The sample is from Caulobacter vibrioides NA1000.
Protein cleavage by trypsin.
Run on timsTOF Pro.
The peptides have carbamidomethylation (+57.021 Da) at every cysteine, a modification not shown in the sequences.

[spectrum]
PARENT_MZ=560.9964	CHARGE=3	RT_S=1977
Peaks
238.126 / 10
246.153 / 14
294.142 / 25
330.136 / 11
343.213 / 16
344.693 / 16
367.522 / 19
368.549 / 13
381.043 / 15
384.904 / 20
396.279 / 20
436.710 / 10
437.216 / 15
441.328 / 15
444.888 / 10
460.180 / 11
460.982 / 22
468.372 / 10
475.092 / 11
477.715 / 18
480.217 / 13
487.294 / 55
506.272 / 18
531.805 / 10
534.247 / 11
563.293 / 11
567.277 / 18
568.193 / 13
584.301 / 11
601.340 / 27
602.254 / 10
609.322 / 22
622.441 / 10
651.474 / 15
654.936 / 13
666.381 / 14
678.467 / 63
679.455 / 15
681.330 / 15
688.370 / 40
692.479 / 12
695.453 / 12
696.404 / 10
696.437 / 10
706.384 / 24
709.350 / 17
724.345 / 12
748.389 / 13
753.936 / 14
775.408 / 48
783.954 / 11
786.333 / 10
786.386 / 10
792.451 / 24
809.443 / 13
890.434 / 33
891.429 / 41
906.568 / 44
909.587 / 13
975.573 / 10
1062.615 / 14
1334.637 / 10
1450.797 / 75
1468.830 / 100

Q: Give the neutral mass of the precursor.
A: That works out to 1679.967 Da: (m/z − 1.00728) × 3.

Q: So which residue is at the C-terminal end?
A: Arginine, symbol R.

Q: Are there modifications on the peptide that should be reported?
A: Modifications to report: none.

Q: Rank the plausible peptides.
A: VLVRPIIDSSNQLAR (0.99)

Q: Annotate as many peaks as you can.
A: 246.15: y(2), 344.69: y(6)^2, 396.28: b(7)^2, 436.71: y(8)-H2O^2, 487.29: y(4), 601.34: y(5), 678.47: b(6), 688.37: y(6), 753.94: b(14)^2, 775.41: y(7), 890.43: y(8), 906.57: b(8), 1062.62: b(10)-H2O, 1450.80: y(13)-H2O, 1468.83: y(13)

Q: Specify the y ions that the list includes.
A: y2, y4, y5, y6, y7, y8 and y13.

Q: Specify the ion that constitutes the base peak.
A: That peak, m/z 1468.830, is y(13): the last 13 residues (VRPIIDSSNQLAR), charge 1+.

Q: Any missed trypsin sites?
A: No.